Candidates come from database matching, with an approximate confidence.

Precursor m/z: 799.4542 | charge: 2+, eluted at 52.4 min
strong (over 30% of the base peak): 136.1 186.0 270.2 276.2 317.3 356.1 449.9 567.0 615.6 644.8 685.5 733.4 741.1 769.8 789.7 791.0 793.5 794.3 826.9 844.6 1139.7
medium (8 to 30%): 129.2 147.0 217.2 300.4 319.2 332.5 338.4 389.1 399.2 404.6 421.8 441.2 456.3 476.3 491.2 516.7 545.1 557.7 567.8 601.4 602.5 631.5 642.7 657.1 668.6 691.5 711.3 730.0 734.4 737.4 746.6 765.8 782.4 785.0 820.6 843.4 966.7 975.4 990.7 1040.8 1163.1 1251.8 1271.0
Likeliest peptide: RLENLSLLPASQTR, 0.90
PTMs: none | Precursor mass error: -0.6 ppm | Share of listed intensity explained: 7% | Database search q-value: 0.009 | Protein: Septum site-determining protein MinD (minD, A0A1S1P9K6) | Taxon: Methylorubrum extorquens
Fragment annotation: 129.2 is a1 | 270.2 is b2 | 276.2 is y2 | 399.2 is b3 | 491.2 is y4

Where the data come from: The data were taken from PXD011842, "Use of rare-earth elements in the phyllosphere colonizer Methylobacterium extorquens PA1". Species of origin: Methylorubrum extorquens PA1. Experimental condition: strain: PA1; material: bacterial cells. The digestion used trypsin. How were the spectra acquired? On Orbitrap Fusion, using HCD. The fragment scans are low resolution (about ±0.5 m/z).